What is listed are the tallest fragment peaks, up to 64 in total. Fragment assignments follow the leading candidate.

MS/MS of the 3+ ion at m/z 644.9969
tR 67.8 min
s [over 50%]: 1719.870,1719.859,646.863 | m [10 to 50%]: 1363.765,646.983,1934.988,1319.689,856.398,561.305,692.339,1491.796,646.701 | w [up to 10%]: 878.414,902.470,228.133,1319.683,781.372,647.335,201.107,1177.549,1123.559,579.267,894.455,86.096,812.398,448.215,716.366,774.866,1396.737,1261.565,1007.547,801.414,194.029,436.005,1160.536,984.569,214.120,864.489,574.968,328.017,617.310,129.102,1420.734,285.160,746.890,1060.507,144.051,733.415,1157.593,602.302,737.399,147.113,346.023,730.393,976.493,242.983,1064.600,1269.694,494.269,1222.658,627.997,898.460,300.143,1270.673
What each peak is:
147.113	y1 +K
733.415	y6
976.493	y9 +DGA
1123.559	y10 +F
1319.683	y12 +PV
1420.734	y13 +T
1491.796	y14 +A
1719.859	y16 +PM
214.120	b3 +GGV
129.102	y1-H2O
86.096	Imm-L/I
Sequence: GGVPMATPVFDGAKESEIK
Certainty: fairly high
Close rivals: nothing close
PTMs: none
Molecular formula: C85H137N21O28S
Error: +1.3 ppm
Backbone bonds with an ion: 8 of 18
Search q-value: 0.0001
Species: Pseudomonas fluorescens
Order not shown by the fragments: G1-V3, P4-M5, P8-V9, D11-A13, K14-I18

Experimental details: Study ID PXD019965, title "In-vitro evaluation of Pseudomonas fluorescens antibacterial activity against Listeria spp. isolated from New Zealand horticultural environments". Material from Pseudomonas fluorescens was analysed. The sample: material: cells; medium: BHI broth; time: 24 h growth; extract: whole-cell lysate, tryptic digest. The enzyme used for digestion was trypsin. These spectra were measured on TripleTOF 6600.